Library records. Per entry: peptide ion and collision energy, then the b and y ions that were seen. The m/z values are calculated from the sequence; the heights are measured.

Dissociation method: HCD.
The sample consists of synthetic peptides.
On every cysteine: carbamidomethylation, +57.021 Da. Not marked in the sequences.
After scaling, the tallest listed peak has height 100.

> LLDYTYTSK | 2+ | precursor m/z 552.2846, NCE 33
147.113 [11%] = y1
227.175 [26%] = b2
234.145 [21%] = y2
335.193 [44%] = y3
342.202 [14%] = b3
498.256 [29%] = y4
599.304 [28%] = y5
762.367 [32%] = y6
877.394 [100%] = y7
990.478 [26%] = y8

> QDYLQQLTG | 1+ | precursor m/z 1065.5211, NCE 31
244.093 [45%] = b2
407.156 [100%] = b3
520.240 [54%] = b4
546.288 [11%] = y5
648.299 [47%] = b5
776.357 [12%] = b6
889.441 [13%] = b7

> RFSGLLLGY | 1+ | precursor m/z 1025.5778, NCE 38
182.081 [33%] = y1
239.103 [50%] = y2
304.177 [33%] = b2
352.187 [28%] = y3
391.209 [33%] = b3
448.230 [39%] = b4
561.314 [44%] = b5
674.398 [44%] = b6
787.482 [56%] = b7
844.504 [100%] = b8

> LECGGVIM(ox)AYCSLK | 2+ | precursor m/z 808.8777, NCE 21
147.113 [4%] = y1
243.134 [10%] = b2
260.197 [2%] = y2
347.229 [6%] = y3
403.165 [15%] = b3
460.186 [4%] = b4
507.260 [13%] = y4
517.208 [4%] = b5
616.276 [22%] = b6
670.323 [9%] = y5
687.814 [100%] = y12(2+)
729.360 [12%] = b7
741.360 [13%] = y6
752.336 [9%] = y13(2+)
876.395 [6%] = b8
888.395 [30%] = y7
947.432 [4%] = b9
1001.479 [44%] = y8
1100.548 [5%] = y9
1110.496 [6%] = b10
1157.569 [7%] = y10
1214.591 [21%] = y11
1270.526 [3%] = b11
1374.621 [11%] = y12
1470.643 [2%] = b13

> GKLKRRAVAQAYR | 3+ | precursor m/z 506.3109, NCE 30
175.119 [74%] = y1
186.124 [19%] = b2
370.256 [40%] = b6(2+)
405.775 [11%] = b7(2+)
537.278 [16%] = y4
554.857 [19%] = b10(2+)
590.375 [82%] = b11(2+)
608.315 [21%] = y5
666.405 [18%] = y11(2+)
671.907 [100%] = b12(2+)
707.383 [14%] = y6
778.421 [19%] = y7

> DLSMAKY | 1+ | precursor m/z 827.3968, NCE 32
229.118 [32%] = b2
310.176 [78%] = y2
316.150 [100%] = b3
381.213 [31%] = y3
512.254 [16%] = y4
518.228 [20%] = b5
599.286 [16%] = y5

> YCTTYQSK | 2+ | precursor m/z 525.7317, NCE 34
147.113 [7%] = y1
234.145 [23%] = y2
324.101 [27%] = b2
362.203 [21%] = y3
444.200 [7%] = y7(2+)
525.267 [32%] = y4
626.314 [36%] = y5
727.362 [100%] = y6
887.393 [41%] = y7

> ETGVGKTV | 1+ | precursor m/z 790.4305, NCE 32
288.119 [55%] = b3
347.229 [40%] = y3
387.187 [31%] = b4
404.250 [100%] = y4
444.209 [26%] = b5
560.340 [28%] = y6
572.304 [32%] = b6
661.388 [20%] = y7
673.352 [72%] = b7

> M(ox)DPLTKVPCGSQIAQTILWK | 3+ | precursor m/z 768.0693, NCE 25
147.113 [17%] = y1
263.070 [64%] = b2
333.192 [19%] = y2
360.122 [5%] = b3
446.276 [14%] = y3
473.206 [10%] = b4
486.797 [2%] = y8(2+)
529.754 [5%] = b9(2+)
550.827 [5%] = y9(2+)
558.265 [5%] = b10(2+)
559.360 [7%] = y4
574.254 [7%] = b5
594.343 [2%] = y10(2+)
601.781 [10%] = b11(2+)
660.408 [12%] = y5
665.810 [36%] = b12(2+)
702.349 [7%] = b6
722.352 [19%] = b13(2+)
751.395 [55%] = y13(2+)
757.871 [10%] = b14(2+)
788.466 [24%] = y6
800.929 [5%] = y14(2+)
801.417 [38%] = b7
821.900 [5%] = b15(2+)
859.504 [62%] = y7
864.977 [7%] = y15(2+)
872.424 [7%] = b16(2+)
915.501 [14%] = y16(2+)
928.966 [2%] = b17(2+)
972.043 [10%] = y17(2+)
972.588 [33%] = y8
1020.569 [100%] = y18(2+)
1058.501 [2%] = b9
1078.083 [7%] = y19(2+)
1100.646 [10%] = y9
1115.522 [5%] = b10
1202.554 [5%] = b11
1244.700 [5%] = y11
1330.613 [5%] = b12
1501.783 [14%] = y13